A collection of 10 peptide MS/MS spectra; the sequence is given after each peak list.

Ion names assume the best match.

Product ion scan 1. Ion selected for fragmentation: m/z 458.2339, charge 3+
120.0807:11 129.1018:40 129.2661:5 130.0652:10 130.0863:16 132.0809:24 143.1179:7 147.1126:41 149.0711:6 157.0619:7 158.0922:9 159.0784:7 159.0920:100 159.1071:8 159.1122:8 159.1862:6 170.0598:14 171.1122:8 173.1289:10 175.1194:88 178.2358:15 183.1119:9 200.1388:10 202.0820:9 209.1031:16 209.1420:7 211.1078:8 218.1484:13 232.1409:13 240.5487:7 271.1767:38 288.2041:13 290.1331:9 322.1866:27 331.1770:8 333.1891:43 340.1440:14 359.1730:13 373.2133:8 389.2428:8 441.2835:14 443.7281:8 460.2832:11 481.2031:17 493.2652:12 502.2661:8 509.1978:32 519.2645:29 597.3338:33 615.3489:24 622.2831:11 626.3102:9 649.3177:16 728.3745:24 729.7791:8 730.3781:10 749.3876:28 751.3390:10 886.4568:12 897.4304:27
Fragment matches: y1-18 129.1018, y1-17 130.0863, y1 147.1126, y2-18 200.1388, b2 202.0820, y2 218.1484, y8(2+) 443.7281, y4 460.2832, y9(2+) 493.2652, y7 749.3876, y8 886.4568
Possible identities:
1. SNSVVHSAMEIAK - fairly confident, 90%

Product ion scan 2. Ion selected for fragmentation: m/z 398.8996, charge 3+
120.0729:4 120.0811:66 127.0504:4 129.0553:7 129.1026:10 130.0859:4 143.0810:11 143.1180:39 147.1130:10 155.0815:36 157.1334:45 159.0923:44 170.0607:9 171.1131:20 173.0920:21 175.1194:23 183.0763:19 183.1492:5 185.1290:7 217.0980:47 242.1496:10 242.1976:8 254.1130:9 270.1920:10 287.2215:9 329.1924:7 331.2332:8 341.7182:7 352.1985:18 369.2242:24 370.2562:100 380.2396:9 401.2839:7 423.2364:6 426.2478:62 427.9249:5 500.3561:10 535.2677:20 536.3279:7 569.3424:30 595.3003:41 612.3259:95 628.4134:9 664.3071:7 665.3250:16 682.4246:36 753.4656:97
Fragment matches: y1-18 129.1026, y1-17 130.0859, y1 147.1130, a2 173.0920, b2-18 183.0763, int AAV 242.1496, b3-18 254.1130, y3 331.2332, y6(2+) 341.7182, int LTH 352.1985, int ALTH 423.2364, y5 569.3424, y6 682.4246, y7 753.4656
Possible identities:
1. EAAAVALTHLAK - fairly confident, 90%

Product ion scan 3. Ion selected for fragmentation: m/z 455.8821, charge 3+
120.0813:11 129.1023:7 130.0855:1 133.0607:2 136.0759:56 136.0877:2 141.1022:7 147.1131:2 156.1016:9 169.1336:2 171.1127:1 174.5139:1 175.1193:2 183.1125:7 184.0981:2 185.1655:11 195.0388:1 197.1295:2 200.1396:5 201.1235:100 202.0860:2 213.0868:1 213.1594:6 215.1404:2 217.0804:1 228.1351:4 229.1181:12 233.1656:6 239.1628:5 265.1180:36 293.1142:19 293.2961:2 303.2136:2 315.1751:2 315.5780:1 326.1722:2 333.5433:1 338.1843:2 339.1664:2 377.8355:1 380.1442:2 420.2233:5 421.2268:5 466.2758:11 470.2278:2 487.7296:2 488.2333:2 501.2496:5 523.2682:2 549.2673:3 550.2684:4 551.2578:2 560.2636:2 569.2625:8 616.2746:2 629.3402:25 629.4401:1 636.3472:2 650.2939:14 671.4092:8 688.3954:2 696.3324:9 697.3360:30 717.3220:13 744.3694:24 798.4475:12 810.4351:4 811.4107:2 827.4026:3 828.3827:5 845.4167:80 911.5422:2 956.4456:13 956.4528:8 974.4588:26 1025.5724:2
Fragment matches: y1-18 129.1023, y1-17 130.0855, Y immonium 136.0759, y1 147.1131, a2 201.1235, int TD 217.0804, b2 229.1181, int YE-28 265.1180, int YE 293.1142, y2 303.2136, y4(2+) 315.1751, int TDY 380.1442, y3 466.2758, y7(2+) 487.7296, y7(2+) iso1 488.2333, y8-18(2+) 560.2636, y8(2+) 569.2625, y4 629.3402, y5 744.3694, y6-18 827.4026, y6-17 828.3827, y6 845.4167, y7-18 956.4456, y7 974.4588
Possible identities:
1. DIYETDYYRK - confident, 99%

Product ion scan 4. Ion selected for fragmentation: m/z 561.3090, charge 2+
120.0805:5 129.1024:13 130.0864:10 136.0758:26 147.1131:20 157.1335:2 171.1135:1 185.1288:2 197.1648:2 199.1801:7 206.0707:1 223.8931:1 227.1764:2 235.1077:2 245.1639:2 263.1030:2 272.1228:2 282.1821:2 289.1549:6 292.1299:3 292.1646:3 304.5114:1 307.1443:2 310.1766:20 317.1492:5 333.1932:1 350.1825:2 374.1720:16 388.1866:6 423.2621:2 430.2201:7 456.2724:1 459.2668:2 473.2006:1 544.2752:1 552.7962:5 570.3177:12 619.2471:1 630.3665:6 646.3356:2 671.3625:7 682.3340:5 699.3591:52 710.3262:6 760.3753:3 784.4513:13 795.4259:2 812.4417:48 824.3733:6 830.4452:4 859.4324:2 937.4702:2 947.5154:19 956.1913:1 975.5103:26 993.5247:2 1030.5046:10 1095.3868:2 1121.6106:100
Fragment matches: y1-18 129.1024, y1-17 130.0864, Y immonium 136.0758, y1 147.1131, y2-18 292.1646, y2 310.1766, b5(2+) 350.1825, y3 423.2621, b3 456.2724, parent-17(2+) 552.7962, b4 570.3177, a5 671.3625, b5-17 682.3340, b5 699.3591, a6 784.4513, b6 812.4417, a7 947.5154, b7 975.5103, parent 1121.6106
Possible identities:
1. RIWNELYK - fairly confident, 95%

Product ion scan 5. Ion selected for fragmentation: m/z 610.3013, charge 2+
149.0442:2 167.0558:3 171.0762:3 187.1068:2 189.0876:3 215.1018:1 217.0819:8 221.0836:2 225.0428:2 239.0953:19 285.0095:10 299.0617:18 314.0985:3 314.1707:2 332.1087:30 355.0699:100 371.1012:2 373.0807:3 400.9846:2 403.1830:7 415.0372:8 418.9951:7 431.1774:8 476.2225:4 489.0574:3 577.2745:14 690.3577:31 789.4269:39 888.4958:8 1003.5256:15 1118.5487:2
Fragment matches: int DV-28 187.1068, a2 189.0876, int DV 215.1018, b2 217.0819, b3-18 314.0985, int DVV 314.1707, b3 332.1087, a4 403.1830, b4 431.1774, y3 476.2225, y4 577.2745, y5 690.3577, y6 789.4269, y7 888.4958, y8 1003.5256, y9 1118.5487
Possible identities:
1. TDDVVITWRD - confident, 99%

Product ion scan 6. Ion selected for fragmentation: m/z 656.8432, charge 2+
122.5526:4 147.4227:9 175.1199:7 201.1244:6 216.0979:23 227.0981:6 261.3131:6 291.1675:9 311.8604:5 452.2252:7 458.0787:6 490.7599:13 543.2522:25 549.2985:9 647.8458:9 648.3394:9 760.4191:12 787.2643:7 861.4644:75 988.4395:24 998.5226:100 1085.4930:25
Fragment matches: y1 175.1199, b3 216.0979, b5 452.2252, y8-18(2+) 490.7599, y9(2+) 549.2985, parent-18(2+) 647.8458, parent-17(2+) 648.3394, y6 760.4191, y7 861.4644, y8 998.5226
Possible identities:
1. SGAVHTC[+57.0215]QAIIR - fairly confident, 90%

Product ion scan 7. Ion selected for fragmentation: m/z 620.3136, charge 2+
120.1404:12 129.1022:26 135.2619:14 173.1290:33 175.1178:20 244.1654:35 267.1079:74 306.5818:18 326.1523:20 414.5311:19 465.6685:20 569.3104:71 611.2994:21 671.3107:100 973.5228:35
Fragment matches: y1-18 129.1022, y2 244.1654, b2 267.1079, int PPM 326.1523, y5 569.3104, b5 671.3107, y8 973.5228
Possible identities:
1. HEYLQPPMPK - fairly confident, 90%

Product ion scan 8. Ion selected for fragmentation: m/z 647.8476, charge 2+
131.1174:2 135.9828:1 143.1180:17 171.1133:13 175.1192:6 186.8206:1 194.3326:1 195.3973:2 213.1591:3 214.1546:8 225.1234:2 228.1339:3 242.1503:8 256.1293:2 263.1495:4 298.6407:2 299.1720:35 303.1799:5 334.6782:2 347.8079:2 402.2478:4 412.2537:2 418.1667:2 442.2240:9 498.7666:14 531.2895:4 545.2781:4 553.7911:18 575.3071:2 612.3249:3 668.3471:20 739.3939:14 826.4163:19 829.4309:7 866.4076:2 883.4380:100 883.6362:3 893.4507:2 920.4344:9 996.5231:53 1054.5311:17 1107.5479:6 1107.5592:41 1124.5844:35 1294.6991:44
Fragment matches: a2 143.1180, b2 171.1133, y1 175.1192, int QL-28 214.1546, int VQ 228.1339, int QL 242.1503, b3 299.1720, y2 303.1799, y3 402.2478, b4 412.2537, y8(2+) 442.2240, y9(2+) 498.7666, y4 531.2895, y10-18(2+) 553.7911, y11(2+) 612.3249, y5 668.3471, y6 739.3939, y7 826.4163, y8-17 866.4076, y8 883.4380, b9 893.4507, y9 996.5231, y10-17 1107.5592, y10 1124.5844
Possible identities:
1. AVQLGSAHEVQR - confident, 99%

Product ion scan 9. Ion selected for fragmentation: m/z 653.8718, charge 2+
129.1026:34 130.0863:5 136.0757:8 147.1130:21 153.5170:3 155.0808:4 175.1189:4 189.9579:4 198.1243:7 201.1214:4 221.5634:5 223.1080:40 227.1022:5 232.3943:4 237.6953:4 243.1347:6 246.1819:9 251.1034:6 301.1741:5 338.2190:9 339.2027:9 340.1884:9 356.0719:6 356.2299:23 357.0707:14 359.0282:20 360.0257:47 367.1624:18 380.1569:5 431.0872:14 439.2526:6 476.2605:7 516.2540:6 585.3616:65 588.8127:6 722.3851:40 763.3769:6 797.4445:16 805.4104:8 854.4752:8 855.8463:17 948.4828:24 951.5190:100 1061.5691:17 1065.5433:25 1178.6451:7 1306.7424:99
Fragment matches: y1-18 129.1026, y1-17 130.0863, y1 147.1130, int PG 155.0808, int PE 227.1022, int EL 243.1347, y2 246.1819, b3-18 338.2190, b3-17 339.2027, int PEL 340.1884, b3 356.2299, int PGPD 367.1624, y9(2+) 476.2605, y5 585.3616, b7 722.3851, y7 797.4445, b9 948.4828, y9 951.5190, b10 1061.5691, y11 1178.6451, parent 1306.7424
Possible identities:
1. KLNPGPDPELVK - confident, 99%

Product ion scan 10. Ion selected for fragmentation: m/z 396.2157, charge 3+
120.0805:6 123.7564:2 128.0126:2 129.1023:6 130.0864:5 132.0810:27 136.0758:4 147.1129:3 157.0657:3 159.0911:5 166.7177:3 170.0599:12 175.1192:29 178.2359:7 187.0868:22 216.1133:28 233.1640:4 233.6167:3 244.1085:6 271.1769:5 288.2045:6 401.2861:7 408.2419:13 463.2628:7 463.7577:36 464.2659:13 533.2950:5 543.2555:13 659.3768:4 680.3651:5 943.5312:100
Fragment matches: W immonium 159.0911, y1 175.1192, a2 216.1133, b2 244.1085, y2-17 271.1769, y2 288.2045, y3 401.2861, y6(2+) 408.2419, y7-18(2+) 463.2628, y7-17(2+) 463.7577, int QREE 543.2555, y5 659.3768, y7 943.5312
Possible identities:
1. GWQREEILR - confident, 99%

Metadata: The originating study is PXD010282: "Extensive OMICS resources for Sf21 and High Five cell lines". Species in the dataset: Spodoptera frugiperda and Trichoplusia ni. The digest was prepared with trypsin. Charge deconvolution was applied to those fragments whose charge was readable.